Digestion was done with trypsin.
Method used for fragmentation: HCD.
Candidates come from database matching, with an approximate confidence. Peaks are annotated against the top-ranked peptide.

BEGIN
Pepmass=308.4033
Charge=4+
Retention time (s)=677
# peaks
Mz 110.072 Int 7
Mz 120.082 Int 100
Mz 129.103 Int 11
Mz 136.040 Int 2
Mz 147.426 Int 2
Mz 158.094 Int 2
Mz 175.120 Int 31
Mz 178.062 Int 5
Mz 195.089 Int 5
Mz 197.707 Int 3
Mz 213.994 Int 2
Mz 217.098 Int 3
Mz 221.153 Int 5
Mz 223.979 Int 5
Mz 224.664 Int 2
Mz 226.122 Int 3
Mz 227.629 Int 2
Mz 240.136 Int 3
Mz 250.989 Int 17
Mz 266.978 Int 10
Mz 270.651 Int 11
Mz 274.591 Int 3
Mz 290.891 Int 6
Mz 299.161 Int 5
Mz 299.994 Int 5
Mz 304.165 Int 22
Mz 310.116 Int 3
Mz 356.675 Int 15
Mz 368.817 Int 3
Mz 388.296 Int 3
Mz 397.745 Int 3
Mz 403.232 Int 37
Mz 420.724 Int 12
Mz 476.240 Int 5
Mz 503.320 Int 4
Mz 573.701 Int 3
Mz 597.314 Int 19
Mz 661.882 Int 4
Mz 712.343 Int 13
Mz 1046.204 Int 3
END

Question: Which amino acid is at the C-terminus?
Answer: R (arginine).

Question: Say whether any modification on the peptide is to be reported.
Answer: No, nothing to report.

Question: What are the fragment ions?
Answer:
y1 175.120
y2 304.165
y3 403.232
y4^2 270.651
y5 597.314
y5^2 299.161
y6 712.343
y6^2 356.675
y7^2 420.724
y1-17 158.094
y8-18^2 476.240
internal GH 195.089
internal DGH 310.116
imm. H 110.072
imm. F 120.082

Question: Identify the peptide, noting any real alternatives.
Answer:
  FNEKDGHVER, confident

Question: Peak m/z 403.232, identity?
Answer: The signal at m/z 403.232 corresponds to y3, namely the last 3 residues (VER), charge 1+.